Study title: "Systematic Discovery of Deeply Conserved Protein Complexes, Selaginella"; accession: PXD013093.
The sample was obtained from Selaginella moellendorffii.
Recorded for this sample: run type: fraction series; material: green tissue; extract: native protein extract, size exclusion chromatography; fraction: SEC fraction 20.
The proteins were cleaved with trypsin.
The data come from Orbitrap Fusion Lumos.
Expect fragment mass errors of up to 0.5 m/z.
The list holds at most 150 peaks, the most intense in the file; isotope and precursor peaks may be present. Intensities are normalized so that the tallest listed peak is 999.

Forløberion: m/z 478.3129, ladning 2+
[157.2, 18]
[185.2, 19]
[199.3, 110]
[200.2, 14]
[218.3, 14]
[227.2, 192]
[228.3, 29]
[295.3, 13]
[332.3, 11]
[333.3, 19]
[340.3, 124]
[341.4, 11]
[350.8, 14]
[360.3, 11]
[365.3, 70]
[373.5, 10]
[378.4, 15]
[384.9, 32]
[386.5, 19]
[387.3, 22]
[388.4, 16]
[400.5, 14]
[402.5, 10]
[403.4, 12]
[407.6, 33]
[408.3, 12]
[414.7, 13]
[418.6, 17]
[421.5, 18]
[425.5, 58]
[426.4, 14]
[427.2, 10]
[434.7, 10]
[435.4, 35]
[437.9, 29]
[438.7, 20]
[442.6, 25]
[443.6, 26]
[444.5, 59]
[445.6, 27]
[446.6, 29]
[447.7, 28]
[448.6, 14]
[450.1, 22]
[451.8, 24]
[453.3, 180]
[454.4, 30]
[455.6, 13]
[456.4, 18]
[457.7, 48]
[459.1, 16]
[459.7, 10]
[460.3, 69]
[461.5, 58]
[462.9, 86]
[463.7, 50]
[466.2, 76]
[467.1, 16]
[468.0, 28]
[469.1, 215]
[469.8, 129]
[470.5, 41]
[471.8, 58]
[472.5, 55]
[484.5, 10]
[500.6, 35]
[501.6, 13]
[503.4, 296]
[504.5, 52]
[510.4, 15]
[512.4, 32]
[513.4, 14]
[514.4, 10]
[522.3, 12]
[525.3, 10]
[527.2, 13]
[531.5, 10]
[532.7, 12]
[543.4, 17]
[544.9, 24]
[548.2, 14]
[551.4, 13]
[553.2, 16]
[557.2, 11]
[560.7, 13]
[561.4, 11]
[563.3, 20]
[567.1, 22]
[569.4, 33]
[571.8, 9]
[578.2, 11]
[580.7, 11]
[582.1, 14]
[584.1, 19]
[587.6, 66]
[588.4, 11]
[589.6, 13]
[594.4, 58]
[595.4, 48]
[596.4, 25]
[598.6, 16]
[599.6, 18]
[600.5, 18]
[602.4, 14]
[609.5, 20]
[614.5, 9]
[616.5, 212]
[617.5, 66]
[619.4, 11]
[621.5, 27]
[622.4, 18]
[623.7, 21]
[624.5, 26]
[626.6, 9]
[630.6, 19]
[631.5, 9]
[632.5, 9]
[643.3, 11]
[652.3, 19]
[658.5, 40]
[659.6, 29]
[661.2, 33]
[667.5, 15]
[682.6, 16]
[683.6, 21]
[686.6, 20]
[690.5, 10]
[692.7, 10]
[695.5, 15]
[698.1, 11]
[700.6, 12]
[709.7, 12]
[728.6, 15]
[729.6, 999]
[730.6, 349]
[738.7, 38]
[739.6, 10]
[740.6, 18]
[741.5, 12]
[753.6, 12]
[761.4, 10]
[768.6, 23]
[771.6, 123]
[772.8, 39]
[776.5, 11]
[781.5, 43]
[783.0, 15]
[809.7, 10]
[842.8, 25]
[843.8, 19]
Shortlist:
  IIILGLDAK (confidence 99%)
Chemical formula: C45H82N10O12
Calculated monoisotopic mass: 954.6114 Da
Mass error: -0.1 ppm
Backbone bonds with an ion: 4 of 8
Observed mass: 954.611 Da
Order not shown by the fragments: G5-D7, A8-K9
Identified fragments: [(199.3, "a2"), (227.2, "b2"), (340.3, "b3"), (435.4, "b4-H2O"), (453.3, "b4"), (454.4, "b4 M+1"), (469.1, "p-H2O^2"), (503.4, "y5"), (504.5, "y5 M+1"), (616.5, "y6"), (617.5, "y6 M+1"), (729.6, "y7"), (730.6, "y7 M+1"), (738.7, "b7"), (739.6, "b7 M+1")]